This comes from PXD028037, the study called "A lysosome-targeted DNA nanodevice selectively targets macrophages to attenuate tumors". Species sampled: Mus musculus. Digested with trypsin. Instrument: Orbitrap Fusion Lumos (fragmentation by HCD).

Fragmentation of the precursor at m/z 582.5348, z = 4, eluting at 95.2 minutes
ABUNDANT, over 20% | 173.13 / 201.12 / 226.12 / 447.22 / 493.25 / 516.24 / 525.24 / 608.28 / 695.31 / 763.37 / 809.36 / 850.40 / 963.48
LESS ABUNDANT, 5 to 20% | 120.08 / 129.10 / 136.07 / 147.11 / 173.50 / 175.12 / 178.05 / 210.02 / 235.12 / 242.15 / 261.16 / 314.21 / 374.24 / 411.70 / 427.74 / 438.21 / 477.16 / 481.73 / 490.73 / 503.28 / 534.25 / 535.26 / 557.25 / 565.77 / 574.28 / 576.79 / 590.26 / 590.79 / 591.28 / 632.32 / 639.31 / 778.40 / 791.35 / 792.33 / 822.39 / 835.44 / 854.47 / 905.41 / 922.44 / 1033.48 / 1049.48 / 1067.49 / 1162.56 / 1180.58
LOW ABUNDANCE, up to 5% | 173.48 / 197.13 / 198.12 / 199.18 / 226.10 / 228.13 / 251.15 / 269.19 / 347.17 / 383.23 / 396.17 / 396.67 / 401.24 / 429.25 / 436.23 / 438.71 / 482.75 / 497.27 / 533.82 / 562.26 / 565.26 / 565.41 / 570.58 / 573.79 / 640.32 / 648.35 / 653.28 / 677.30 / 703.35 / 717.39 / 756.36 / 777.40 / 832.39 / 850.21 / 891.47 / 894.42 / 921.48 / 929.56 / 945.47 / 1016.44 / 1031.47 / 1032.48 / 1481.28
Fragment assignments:
120.08 Imm-F
175.12 y1+
251.15 b2+
347.17 b6++
396.17 y7-H2O++
396.67 y7-NH3++
411.70 b7++
436.23 y3+
438.21 b8-H2O++
447.22 b8++
481.73 b9-H2O++
490.73 b9++
493.25 y4+
525.24 b10-H2O++
534.25 b10++
565.26 y10-H2O++
565.77 y10-NH3++
574.28 y10++
590.79 b11++
608.28 y5+
639.31 b12++
677.30 y6-H2O+
695.31 y6+
703.35 b13++
791.35 y7-H2O+
792.33 y7-NH3+
809.36 y7+
822.39 b7+
905.41 y8-NH3+
922.44 y8+
1032.48 y9-H2O+
1033.48 y9-NH3+
1049.48 b10-H2O+
1067.49 b10+
1162.56 b11-H2O+
1180.58 b11+
Assignment: HLFHGTEASSLPQLNSN(deam)GFNR (confidence 99%)
PTMs: deamidation on N17; Chemical formula: C101H151N31O33; Precursor error: +0.4 ppm; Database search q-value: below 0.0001; Species: Mus musculus; Precursor neutral mass: 2326.110 Da